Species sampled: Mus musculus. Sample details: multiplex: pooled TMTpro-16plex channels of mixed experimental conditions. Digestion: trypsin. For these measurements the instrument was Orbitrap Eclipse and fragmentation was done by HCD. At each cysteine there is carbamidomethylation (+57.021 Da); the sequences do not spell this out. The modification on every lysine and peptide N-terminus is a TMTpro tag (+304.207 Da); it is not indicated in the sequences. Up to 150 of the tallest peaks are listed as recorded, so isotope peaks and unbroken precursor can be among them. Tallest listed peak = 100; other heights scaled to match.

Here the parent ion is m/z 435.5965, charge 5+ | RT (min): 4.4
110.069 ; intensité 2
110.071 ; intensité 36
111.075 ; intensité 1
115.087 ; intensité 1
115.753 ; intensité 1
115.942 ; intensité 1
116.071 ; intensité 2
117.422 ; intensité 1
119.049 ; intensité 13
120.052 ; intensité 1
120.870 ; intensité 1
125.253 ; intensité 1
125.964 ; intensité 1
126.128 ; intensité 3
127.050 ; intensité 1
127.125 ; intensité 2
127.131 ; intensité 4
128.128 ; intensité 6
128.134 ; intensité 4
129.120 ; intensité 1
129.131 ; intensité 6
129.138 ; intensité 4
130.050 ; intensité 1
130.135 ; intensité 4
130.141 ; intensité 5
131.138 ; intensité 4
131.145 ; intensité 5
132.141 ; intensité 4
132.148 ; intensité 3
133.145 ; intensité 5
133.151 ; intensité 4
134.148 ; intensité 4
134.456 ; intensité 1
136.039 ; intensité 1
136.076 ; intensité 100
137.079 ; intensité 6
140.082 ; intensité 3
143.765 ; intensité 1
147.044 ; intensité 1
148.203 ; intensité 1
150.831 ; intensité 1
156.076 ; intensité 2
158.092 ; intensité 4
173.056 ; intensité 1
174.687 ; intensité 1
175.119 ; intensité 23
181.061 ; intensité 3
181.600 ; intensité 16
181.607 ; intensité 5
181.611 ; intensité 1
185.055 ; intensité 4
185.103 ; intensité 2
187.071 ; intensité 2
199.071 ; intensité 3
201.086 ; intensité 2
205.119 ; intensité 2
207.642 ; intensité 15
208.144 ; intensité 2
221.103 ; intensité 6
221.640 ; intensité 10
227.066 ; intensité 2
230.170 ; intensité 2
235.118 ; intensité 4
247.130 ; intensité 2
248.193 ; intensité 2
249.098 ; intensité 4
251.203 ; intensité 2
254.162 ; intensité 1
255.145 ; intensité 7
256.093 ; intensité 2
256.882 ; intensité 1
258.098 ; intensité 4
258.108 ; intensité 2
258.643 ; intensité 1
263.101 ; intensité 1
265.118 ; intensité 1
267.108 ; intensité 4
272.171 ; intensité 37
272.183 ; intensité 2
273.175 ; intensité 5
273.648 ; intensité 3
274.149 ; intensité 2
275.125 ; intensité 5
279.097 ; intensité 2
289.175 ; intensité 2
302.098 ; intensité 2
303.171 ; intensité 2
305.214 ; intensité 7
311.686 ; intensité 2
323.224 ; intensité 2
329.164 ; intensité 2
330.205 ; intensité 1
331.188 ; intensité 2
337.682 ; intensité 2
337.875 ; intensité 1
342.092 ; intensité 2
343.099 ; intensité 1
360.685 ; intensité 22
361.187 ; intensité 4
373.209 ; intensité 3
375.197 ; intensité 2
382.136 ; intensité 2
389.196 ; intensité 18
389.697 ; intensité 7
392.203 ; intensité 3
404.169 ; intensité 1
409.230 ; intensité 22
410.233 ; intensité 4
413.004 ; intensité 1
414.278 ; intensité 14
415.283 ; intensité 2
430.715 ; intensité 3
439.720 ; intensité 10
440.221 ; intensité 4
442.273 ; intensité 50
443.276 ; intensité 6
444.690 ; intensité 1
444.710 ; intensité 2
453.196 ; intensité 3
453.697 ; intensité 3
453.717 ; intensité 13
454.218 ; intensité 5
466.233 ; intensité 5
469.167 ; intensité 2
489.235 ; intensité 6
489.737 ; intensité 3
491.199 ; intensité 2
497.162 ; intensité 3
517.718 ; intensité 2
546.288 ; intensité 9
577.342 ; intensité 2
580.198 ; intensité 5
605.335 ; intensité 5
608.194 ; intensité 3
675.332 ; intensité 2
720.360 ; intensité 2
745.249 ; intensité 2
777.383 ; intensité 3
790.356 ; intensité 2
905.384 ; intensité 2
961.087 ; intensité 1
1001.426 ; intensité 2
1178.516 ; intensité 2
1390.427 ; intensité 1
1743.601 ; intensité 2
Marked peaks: 110.07 imm(H), 111.08 imm(H) M+1, 126.13 reporter ion, 127.13 reporter ion, 127.13 reporter ion, 128.13 reporter ion, 128.13 reporter ion, 129.13 reporter ion, 129.14 reporter ion, 130.14 reporter ion, 130.14 reporter ion, 131.14 reporter ion, 131.15 reporter ion, 132.14 reporter ion, 132.15 reporter ion, 133.15 reporter ion, 133.15 reporter ion, 134.15 reporter ion, 136.08 imm(Y), 137.08 imm(Y) M+1, 158.09 y1-NH3, 173.06 int. N[+0.9840]G, 175.12 y1, 187.07 int. GE, 201.09 int. EA, 205.12 y3++, 221.64 b1++, 235.12 int. HP, 247.13 int. HH-CO, 249.10 int. EH-H2O, 254.16 y2-H2O, 255.15 y2-NH3, 258.11 int. GEA, 267.11 int. EH, 272.17 y2, 273.18 y2 M+1, 273.65 y4++, 274.15 y4++ M+1, 275.13 int. HH, 279.10 int. YN[+0.9840], 302.10 int. N[+0.9840]GE, 303.17 b2++, 305.21 intact tag, 329.16 y5-H2O++, 360.69 b3++, 361.19 b3++ M+1, 382.14 int. DEH, 389.20 b4++, 389.70 b4++ M+1, 392.20 y3-NH3, 404.17 int. EHH, 409.23 y3, 410.23 y3 M+1, 414.28 a1, 415.28 a1 M+1, 442.27 b1, 443.28 b1 M+1, 444.71 b5-H2O++, 453.20 y7++, 453.70 y7++ M+1, 453.72 b5++, 454.22 b5++ M+1, 489.24 b6++, 489.74 b6++ M+1, 497.16 int. DDEH, 517.72 y8++, 546.29 y4, 577.34 a2, 605.34 b2, 675.33 y5, 720.36 b3, 777.38 b4, 790.36 y6, 905.38 y7
Hits:
- HYN[+0.9840]GEAYEDDEHHPR [high, 99%]
Molecular formula: C87[13C]7H129N25[15N]2O33
Precursor mass error: +1.8 ppm
Share of listed intensity explained: 76%
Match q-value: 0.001
Protein match: DnaJ homolog subfamily A member 1 (Dnaja1, P63037)
Protein positions: 375-389
Species: Mus musculus
Precursor neutral mass: 2172.946 Da